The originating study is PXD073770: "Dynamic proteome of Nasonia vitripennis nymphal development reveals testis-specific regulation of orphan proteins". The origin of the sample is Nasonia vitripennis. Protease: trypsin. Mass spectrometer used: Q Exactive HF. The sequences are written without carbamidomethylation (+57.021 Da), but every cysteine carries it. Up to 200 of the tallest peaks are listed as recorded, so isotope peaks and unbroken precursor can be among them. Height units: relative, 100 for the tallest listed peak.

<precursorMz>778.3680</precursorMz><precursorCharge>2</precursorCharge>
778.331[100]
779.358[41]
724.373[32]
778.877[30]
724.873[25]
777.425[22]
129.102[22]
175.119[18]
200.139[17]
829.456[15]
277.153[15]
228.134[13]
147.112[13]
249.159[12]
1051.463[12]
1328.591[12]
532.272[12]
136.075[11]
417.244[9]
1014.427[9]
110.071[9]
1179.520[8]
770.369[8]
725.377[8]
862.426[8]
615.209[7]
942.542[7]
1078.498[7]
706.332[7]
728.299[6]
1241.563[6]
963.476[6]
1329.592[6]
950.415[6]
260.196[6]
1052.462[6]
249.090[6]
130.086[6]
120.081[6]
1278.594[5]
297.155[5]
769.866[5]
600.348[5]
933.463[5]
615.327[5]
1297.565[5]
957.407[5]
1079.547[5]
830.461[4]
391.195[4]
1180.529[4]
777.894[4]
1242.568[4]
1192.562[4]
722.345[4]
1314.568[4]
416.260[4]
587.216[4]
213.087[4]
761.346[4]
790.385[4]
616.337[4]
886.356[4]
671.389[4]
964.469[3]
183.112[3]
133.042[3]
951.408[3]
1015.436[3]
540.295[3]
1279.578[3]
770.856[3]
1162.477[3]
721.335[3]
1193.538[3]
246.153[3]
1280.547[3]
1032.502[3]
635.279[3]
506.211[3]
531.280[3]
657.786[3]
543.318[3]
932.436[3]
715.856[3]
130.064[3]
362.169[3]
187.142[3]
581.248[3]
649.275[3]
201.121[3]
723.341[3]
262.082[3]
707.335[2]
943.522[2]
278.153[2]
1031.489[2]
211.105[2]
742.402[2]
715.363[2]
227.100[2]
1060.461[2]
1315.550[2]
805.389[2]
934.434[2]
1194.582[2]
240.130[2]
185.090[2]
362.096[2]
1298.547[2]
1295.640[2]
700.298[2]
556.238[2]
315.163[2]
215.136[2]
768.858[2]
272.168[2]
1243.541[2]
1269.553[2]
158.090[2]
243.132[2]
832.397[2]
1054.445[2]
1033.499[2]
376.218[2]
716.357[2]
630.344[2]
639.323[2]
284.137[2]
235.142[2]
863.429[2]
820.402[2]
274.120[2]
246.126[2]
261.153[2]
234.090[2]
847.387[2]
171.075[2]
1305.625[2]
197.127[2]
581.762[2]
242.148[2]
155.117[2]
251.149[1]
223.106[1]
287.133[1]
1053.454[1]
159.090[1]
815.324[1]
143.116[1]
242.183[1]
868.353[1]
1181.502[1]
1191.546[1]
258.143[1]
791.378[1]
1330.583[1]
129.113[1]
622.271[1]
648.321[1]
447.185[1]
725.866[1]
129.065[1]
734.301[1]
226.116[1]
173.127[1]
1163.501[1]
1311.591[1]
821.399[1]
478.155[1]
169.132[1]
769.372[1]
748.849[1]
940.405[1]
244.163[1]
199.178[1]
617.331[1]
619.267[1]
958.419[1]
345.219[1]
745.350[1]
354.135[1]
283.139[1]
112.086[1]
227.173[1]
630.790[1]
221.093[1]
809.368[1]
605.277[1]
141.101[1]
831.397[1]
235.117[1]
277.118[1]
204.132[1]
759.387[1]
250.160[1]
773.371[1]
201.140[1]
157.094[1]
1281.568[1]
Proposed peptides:
1. NLSYDTGVTVDTDR | 99%
Elemental formula: C64H102N18O27
Share of listed intensity explained: 19%
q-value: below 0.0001
Precursor neutral mass: 1554.721 Da
Order not fixed by the main ion series: T12-D13
Peak annotations:
* 175.119 = y1
* 391.195 = y3
* 506.211 = y4
* 605.277 = y5
* 706.332 = y6
* 805.389 = y7
* 862.426 = y8
* 963.476 = y9
* 1078.498 = y10
* 1241.563 = y11
* 1328.591 = y12
* 721.335 = y13(2+)
* 228.134 = b2
* 315.163 = b3
* 158.090 = y1-NH3
* 1311.591 = y12-NH3
* 211.105 = b2-NH3
* 297.155 = b3-H2O
* 734.301 = b7-NH3
* 832.397 = b8-H2O
* 1032.502 = b10-H2O
* 200.139 = a2
* 769.372 = prec-H2O(2+)
* 769.866 = prec-NH3(2+)
* 258.143 = TGV internal
* 112.086 = Imm-R-NH3
* 129.113 = Imm-R
* 136.075 = Imm-Y
* 201.140 = a2 M+1
* 707.335 = y6 M+1
* 770.369 = prec-NH3(2+) M+1
* 863.429 = y8 M+1
* 1033.499 = b10-H2O M+1
* 1242.568 = y11 M+1
* 1329.592 = y12 M+1
Likely also present: CTTDHISAAGPWLK (2+), giving y1 147.112, y2 260.196, b4 478.155, y5 600.348, y6 671.389, b6 728.299, y8 829.456, y9 942.542, b9 957.407, b10 1014.427, b12 1297.565